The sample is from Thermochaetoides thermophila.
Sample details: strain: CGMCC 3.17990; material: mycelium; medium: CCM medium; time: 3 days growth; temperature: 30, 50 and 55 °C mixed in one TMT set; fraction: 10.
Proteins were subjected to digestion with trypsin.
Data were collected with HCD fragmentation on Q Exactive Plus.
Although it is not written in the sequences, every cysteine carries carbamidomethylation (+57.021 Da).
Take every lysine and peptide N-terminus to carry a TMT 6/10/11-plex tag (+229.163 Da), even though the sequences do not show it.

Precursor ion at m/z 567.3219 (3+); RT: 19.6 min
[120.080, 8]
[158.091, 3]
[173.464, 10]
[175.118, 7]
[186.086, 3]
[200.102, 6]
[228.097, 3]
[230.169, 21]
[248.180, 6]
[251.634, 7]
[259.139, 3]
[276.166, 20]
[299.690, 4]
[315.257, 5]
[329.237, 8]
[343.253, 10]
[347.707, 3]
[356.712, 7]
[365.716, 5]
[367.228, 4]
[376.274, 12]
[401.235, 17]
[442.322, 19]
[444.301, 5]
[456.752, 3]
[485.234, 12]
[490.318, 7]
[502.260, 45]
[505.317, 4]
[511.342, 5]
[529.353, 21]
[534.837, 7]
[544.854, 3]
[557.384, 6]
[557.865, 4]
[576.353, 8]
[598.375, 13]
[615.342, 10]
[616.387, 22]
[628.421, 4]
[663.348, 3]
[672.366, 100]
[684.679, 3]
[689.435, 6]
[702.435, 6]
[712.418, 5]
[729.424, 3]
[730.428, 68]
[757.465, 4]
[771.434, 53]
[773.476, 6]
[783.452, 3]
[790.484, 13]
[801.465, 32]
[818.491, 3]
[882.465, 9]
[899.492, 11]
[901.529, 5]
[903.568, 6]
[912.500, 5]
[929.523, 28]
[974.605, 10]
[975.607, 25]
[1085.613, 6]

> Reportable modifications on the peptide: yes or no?
Modifications to report: none.

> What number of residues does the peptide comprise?
Residues: 14.

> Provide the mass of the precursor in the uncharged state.
It is 1698.944 Da, since (m/z − 1.00728) × 3 gives that value.

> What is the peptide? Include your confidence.
1) VLSSNAQVGLPETR | secure

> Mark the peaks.
y1-NH3: 158.091
y1: 175.118
internal NA: 186.086
internal AQ: 200.102
intact tag: 230.169
y4(2+): 251.634
y2-NH3: 259.139
y2: 276.166
b1: 329.237
b2: 442.322
y4-NH3: 485.234
y4: 502.260
b3-H2O: 511.342
b3: 529.353
b4-H2O: 598.375
y5: 615.342
b4: 616.387
y6: 672.366
a5: 702.435
b5-H2O: 712.418
b5: 730.428
y7: 771.434
b6-H2O: 783.452
b6: 801.465
y8-NH3: 882.465
y8: 899.492
a7: 901.529
b7-NH3: 912.500
b7: 929.523
b9: 1085.613

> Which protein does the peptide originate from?
Uncharacterized protein (CTHT_0018780, G0S2X0, Chaetomium thermophilum), residues 198 to 211.